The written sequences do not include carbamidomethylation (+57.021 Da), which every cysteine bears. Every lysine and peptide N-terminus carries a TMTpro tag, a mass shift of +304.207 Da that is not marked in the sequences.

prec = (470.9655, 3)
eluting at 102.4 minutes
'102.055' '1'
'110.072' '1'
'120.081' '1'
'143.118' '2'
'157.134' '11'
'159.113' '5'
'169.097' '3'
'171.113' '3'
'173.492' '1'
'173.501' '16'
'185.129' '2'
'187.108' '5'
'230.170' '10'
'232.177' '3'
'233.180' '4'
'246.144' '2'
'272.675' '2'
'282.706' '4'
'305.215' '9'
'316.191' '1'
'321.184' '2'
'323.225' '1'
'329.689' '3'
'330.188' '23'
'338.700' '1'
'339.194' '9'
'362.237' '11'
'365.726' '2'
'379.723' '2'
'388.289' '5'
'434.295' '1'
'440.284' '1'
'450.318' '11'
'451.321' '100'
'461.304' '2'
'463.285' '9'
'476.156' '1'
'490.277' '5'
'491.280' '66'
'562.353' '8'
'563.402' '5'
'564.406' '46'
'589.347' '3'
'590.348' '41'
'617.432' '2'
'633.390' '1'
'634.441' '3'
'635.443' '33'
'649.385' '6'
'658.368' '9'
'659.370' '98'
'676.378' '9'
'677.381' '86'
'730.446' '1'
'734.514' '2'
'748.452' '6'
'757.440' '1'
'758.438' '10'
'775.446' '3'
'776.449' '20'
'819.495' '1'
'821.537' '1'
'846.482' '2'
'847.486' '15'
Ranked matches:
1. GEVSVALK (prob. 99%)
PTMs: only the fixed ones
Calculated mass: 1409.8739 Da
Precursor error: +0.5 ppm
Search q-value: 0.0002
Taxon: Mus musculus
Ion assignments:
'102.055' '1' = immonium E
'110.072' '1' = ?
'120.081' '1' = ?
'143.118' '2' = internal VA-CO
'157.134' '11' = internal AL-CO
'159.113' '5' = internal VS-CO
'169.097' '3' = internal VS-H2O
'171.113' '3' = internal VA
'173.492' '1' = ?
'173.501' '16' = ?
'185.129' '2' = internal AL
'187.108' '5' = internal VS
'230.170' '10' = ?
'232.177' '3' = ?
'233.180' '4' = ?
'246.144' '2' = ?
'272.675' '2' = ?
'282.706' '4' = y2^2
'305.215' '9' = tag ion
'316.191' '1' = ?
'321.184' '2' = ?
'323.225' '1' = ?
'329.689' '3' = ?
'330.188' '23' = ?
'338.700' '1' = ?
'339.194' '9' = ?
'362.237' '11' = b1
'365.726' '2' = ?
'379.723' '2' = ?
'388.289' '5' = ?
'434.295' '1' = y1-NH3
'440.284' '1' = ?
'450.318' '11' = ?
'451.321' '100' = y1
'461.304' '2' = ?
'463.285' '9' = a2
'476.156' '1' = ?
'490.277' '5' = ?
'491.280' '66' = b2
'562.353' '8' = a3
'563.402' '5' = ?
'564.406' '46' = y2
'589.347' '3' = ?
'590.348' '41' = b3
'617.432' '2' = y3-H2O
'633.390' '1' = ?
'634.441' '3' = ?
'635.443' '33' = y3
'649.385' '6' = a4
'658.368' '9' = ?
'659.370' '98' = b4-H2O
'676.378' '9' = ?
'677.381' '86' = b4
'730.446' '1' = ?
'734.514' '2' = y4
'748.452' '6' = a5
'757.440' '1' = ?
'758.438' '10' = b5-H2O
'775.446' '3' = ?
'776.449' '20' = b5
'819.495' '1' = a6
'821.537' '1' = y5
'846.482' '2' = ?
'847.486' '15' = b6

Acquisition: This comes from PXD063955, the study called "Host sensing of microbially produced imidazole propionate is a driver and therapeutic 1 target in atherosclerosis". Source species: Mus musculus. The protein sample was treated with trypsin for digestion. The fragmentation method was HCD, and the measurements were made on Orbitrap Fusion.